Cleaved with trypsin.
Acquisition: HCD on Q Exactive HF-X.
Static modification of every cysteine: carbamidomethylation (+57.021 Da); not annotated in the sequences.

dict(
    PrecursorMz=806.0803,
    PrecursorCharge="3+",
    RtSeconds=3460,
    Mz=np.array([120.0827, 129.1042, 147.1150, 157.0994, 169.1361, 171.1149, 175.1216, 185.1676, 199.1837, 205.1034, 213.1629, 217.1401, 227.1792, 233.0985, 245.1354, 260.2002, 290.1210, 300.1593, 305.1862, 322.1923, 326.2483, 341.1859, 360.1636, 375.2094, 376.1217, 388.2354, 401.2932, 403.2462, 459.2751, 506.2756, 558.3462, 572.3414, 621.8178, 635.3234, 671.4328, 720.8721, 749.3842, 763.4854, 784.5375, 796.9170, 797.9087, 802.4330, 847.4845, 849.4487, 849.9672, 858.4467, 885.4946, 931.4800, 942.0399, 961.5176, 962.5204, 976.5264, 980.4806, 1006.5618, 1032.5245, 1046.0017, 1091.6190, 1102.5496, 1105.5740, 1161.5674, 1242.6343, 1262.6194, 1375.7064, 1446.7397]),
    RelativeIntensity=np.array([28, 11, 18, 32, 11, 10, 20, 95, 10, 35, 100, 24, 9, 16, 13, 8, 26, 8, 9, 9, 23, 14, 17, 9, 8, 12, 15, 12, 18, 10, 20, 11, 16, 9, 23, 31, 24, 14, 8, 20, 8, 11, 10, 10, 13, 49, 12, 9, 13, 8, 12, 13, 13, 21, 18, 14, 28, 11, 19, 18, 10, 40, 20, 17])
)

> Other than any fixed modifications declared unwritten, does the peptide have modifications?
None to report.

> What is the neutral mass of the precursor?
2415.219 Da; that is (m/z − 1.00728) times 3.

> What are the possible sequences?
VIIMDEPTAALTETETEHLFR [90%]

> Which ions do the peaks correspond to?
b2 213.1629; a2 185.1676; y15++ 858.4467; y10 1262.6194; immonium F 120.0827; internal IM-CO 217.1401; b3 326.2483; y1 175.1216; y11 1375.7064; y8 1032.5245; y9 1161.5674; internal IMD 360.1636; y12 1446.7397; y18++ 1046.0017; internal PTAA 341.1859; internal IM 245.1354; y17++ 980.4806; y4 572.3414; y19++ 1102.5496; y6 802.4330; internal II-CO 199.1837; y15-H2O++ 849.4487; y2 322.1923; y7 931.4800; internal II 227.1792; internal MDE 376.1217
Another precursor seems to contribute: TMGIELADLQDKENAILVAGGVR, charge 3, m/z 805.11; its peaks: b2 233.0985; b3 290.1210; y4 388.2354; y5 459.2751; y6 558.3462; y7 671.4328